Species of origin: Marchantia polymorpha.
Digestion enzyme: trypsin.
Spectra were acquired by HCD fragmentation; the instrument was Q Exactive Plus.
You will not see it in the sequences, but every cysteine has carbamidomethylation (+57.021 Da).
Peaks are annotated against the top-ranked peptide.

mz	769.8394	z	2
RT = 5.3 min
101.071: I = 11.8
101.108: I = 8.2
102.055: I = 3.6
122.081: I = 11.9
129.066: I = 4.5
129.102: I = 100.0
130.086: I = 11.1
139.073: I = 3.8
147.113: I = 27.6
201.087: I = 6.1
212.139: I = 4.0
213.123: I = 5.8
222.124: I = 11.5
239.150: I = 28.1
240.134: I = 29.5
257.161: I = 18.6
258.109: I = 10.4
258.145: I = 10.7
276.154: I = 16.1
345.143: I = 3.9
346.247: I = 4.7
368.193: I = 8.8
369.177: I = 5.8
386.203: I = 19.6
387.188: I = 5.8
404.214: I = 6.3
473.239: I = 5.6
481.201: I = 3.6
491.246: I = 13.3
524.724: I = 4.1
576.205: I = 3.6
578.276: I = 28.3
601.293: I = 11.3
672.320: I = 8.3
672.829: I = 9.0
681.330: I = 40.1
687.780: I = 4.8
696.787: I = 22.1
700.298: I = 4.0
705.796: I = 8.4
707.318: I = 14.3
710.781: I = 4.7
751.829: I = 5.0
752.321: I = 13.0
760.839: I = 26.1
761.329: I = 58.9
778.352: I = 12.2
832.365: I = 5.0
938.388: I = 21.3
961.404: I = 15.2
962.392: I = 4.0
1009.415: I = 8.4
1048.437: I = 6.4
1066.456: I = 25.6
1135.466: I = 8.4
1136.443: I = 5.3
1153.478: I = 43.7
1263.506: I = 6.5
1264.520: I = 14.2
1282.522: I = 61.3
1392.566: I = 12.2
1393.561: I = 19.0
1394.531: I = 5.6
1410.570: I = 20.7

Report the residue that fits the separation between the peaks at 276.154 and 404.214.
Gap 128.060: glutamine (Q), residue mass 128.059.

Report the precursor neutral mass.
1537.664 Da, the result of (m/z minus 1.00728) times 2.

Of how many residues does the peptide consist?
Residues: 14.

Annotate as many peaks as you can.
101.07 (immonium Q), 101.11 (a1), 102.06 (immonium E), 129.07 (internal GA), 129.10 (y1-H2O), 130.09 (y1-NH3), 147.11 (y1), 201.09 (internal AE), 239.15 (b2-H2O), 240.13 (b2-NH3), 257.16 (b2), 258.11 (internal QE), 258.15 (y2-H2O), 276.15 (y2), 345.14 (internal QES), 368.19 (b3-H2O), 369.18 (b3-NH3), 386.20 (b3), 387.19 (y3-NH3), 404.21 (y3), 473.24 (b4), 481.20 (b9++), 491.25 (y4), 524.72 (b10++), 578.28 (y5), 601.29 (b6), 687.78 (b13-H2O++), 696.79 (b13++), 705.80 (y13++), 707.32 (y6), 760.84 (precursor-H2O++), 761.33 (b7), 778.35 (y7), 832.37 (b8), 938.39 (y8), 961.40 (b9), 1009.42 (y9), 1048.44 (b10), 1066.46 (y10), 1135.47 (b11), 1136.44 (y11-NH3), 1153.48 (y11), 1264.52 (y12-H2O), 1282.52 (y12), 1392.57 (b13), 1393.56 (y13-NH3), 1410.57 (y13)

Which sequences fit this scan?
KQESGACAESSQEK
Probability correct: 99%

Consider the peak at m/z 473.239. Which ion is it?
mz=473.239; ion=b4; description=the first 4 residues (KQES), charge 1+

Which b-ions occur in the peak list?
b2, b3, b4, b6, b7, b8, b9, b10, b11 and b13.

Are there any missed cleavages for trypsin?
1, on the C-terminal side of K1.